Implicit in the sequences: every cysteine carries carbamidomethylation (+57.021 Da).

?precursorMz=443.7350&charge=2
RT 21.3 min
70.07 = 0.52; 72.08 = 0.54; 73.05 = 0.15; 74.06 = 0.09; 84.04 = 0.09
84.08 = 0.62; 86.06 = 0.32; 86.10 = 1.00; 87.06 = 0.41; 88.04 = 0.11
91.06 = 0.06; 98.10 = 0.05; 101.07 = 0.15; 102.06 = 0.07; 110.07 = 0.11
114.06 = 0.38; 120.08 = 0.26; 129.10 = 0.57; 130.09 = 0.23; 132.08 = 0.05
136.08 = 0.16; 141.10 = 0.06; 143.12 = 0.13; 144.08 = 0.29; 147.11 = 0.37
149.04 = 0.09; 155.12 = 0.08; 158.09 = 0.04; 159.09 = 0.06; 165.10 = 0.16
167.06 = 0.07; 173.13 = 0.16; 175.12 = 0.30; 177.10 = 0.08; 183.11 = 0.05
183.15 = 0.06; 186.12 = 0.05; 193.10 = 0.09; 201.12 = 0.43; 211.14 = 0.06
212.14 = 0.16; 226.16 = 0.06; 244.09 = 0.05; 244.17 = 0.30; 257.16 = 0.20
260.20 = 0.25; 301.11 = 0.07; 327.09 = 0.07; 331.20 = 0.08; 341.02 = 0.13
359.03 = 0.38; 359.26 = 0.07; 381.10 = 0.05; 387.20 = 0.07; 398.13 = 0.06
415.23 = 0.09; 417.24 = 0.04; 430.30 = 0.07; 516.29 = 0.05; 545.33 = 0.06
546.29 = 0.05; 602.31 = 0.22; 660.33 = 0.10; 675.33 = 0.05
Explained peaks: 147.11 y1 +K, 260.20 y2 +L, 359.26 y3 +V, 430.30 y4 +A, 545.33 y5 +D, 114.06 b1 +[Acetyl]-A, 129.10 y1-H2O, 130.09 y1-NH3, 86.06 a1, 301.11 int NDA, 72.08 immonium V, 84.08 immonium K-NH3, 86.10 immonium L/I, 87.06 immonium N, 88.04 immonium D
Assignment: [Acetyl]-ANNDAVLK (prob. 0.99)
Molecular formula: C37H63N11O14 | Monoisotopic mass: 885.4556 Da | Mass error: -0.2 ppm | Matched intensity: 45% | From protein: Aminoacyl tRNA synthase complex-interacting multifunctional protein 1 (AIMP1, Q12904) | Taxon: Homo sapiens | Observed mass: 885.455 Da

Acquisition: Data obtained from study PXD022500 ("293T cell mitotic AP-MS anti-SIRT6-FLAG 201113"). Organism(s): Homo sapiens. Recorded for this sample: strain: HEK293T; material: cells; treatment: paclitaxel (mitotic arrest); time: mitosis; medium: DMEM with 10% fetal bovine serum; extract: anti-FLAG immunoprecipitation, in-gel digest. Protein cleavage by trypsin. Run on Q Exactive HF, fragmented with HCD.